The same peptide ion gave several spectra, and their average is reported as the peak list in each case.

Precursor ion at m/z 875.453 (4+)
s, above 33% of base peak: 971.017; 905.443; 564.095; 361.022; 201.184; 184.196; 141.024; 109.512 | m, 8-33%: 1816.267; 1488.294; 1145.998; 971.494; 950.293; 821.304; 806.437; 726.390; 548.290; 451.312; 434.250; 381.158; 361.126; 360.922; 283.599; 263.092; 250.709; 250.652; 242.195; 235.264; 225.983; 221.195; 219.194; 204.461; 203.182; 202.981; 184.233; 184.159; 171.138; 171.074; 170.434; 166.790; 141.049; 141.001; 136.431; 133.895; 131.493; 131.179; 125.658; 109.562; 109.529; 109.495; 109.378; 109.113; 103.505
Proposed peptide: [+304.2054]-ENIEDLPDK[+304.2054]YDVVFDAIGMC[+57.0215]DK[+304.2054]
Estimated confidence: 0.90
Modifications: an iTRAQ 8-plex tag on the N-terminus, an iTRAQ 8-plex tag on K9, carbamidomethylation on C20 and an iTRAQ 8-plex tag on K22
Share of listed intensity explained: 14%
Backbone bonds with an ion: 5 of 21
Source protein: NADPH-dependent alkenal/one oxidoreductase, chloroplastic (AOR, Q9ZUC1)
Taxon: Arabidopsis thaliana
Ion assignments:
y1: 451.312
b1: 434.250
b2: 548.290
b5: 905.443
b11^2+: 971.017

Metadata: The sample analysed here came from Arabidopsis thaliana. Precursor fragmentation: HCD.